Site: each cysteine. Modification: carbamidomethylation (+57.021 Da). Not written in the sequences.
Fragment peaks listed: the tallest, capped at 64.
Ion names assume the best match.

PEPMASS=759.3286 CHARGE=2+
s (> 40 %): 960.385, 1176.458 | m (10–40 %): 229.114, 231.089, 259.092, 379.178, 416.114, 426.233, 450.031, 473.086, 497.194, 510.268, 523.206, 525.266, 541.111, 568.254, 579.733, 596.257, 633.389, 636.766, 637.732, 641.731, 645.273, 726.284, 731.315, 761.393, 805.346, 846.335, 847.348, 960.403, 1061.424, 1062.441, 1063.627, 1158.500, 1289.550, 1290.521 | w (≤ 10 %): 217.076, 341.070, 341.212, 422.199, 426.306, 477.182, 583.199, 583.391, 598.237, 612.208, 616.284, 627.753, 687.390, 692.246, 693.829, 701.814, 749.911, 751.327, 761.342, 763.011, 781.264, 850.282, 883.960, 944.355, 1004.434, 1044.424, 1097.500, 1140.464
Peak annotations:
mz,ion
229.114,b2
568.254,y4
579.733,y9-H2O(2+)
636.766,y10-NH3(2+)
645.273,y10(2+)
701.814,y11(2+)
731.315,y5
846.335,y6
960.385,y7
1061.424,y8
1176.458,y9
1289.550,y10
ID: DLLDTNDYEEYK
Confidence: confident, 99%
Modifications: none
Chemical formula: C66H96N14O27
Monoisotopic mass: 1516.6569 Da
Matched intensity: 38%
Backbone bonds with an ion: 8 of 11
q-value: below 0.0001
Neutral mass: 1516.643 Da
Residues the ladder does not order: E9-K12

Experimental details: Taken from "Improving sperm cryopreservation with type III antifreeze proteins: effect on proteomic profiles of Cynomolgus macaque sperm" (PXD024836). Sample conditions: organism: Macaca fascicularis; material: sperm. Protease used: trypsin. For these measurements the instrument was timsTOF Pro.